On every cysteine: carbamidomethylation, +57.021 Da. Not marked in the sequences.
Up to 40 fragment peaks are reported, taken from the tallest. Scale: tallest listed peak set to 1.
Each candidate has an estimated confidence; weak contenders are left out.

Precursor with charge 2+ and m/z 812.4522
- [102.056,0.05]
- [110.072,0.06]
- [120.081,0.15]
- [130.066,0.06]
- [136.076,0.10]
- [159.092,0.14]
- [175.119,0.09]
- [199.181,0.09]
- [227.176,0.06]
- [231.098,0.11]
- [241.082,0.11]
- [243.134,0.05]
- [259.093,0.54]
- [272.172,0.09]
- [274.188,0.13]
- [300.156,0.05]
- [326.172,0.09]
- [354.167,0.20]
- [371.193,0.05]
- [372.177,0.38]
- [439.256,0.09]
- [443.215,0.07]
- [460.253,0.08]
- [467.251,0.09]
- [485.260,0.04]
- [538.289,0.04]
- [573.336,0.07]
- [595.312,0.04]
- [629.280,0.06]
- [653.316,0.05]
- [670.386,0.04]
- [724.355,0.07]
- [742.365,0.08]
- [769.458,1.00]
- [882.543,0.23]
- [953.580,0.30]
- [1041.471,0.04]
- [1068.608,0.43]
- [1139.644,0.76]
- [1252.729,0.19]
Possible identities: {"EELIADALPVLADRV": "almost certain, 99%"}
Mods: none | Theoretical neutral mass: 1622.8879 Da | Mass error: +1.2 ppm | Bond coverage: 10 of 14 | Protein: Plakophilin-1 (PKP1, Q13835) | Precursor neutral mass: 1622.890 Da
Labelled peaks:
102.056: a1
199.181: internal-LI-CO
227.176: internal-LI
231.098: a2
241.082: b2-H2O
243.134: internal-EL
259.093: b2
274.188: y2
300.156: internal-IAD
354.167: b3-H2O
371.193: internal-IADA
372.177: b3
460.253: y4
467.251: b4-H2O
485.260: b4
538.289: b5-H2O
573.336: y5
653.316: b6-H2O
724.355: b7-H2O
742.365: b7
769.458: y7
882.543: y8
953.580: y9
1068.608: y10
1139.644: y11
1252.729: y12

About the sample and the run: Organism: Homo sapiens. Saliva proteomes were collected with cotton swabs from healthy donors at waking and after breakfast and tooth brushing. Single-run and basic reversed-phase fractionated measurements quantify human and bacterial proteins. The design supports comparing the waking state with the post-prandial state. Spectra were acquired by HCD fragmentation.